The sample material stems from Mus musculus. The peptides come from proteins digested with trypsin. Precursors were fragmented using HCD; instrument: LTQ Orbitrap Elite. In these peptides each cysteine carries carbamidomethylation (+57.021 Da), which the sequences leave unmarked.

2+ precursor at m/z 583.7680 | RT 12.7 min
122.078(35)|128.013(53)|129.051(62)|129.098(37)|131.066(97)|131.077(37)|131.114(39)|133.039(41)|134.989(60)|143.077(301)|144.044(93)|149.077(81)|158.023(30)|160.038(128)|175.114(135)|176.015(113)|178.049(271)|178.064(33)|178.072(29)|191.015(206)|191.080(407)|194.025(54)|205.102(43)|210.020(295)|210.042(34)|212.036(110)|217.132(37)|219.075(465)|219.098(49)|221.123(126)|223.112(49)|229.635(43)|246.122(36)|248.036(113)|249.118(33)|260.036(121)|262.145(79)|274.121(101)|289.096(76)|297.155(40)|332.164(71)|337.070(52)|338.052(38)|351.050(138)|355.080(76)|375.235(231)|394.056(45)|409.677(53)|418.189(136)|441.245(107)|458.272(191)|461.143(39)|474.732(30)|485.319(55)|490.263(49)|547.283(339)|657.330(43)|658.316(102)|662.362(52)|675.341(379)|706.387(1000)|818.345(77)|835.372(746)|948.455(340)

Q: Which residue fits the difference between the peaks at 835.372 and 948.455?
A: Gap of 113.083 observed, consistent with residue mass 113.084 for leucine or isoleucine (L/I).

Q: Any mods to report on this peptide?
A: No, none.

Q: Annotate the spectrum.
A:
y3 375.235
y4 490.263
y5 547.283
y6 675.341
y7 835.372
y7++ 418.189
y8 948.455
y8++ 474.732
b3 332.164
y6-H2O 657.330
y6-NH3 658.316
y7-NH3 818.345
y7-NH3++ 409.677
CQGD internal 461.143

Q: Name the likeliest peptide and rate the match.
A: SMICQGDISR
Est. probability: 0.99

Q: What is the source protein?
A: Telomerase-binding protein EST1A (Smg6, P61406), residues 727 to 736.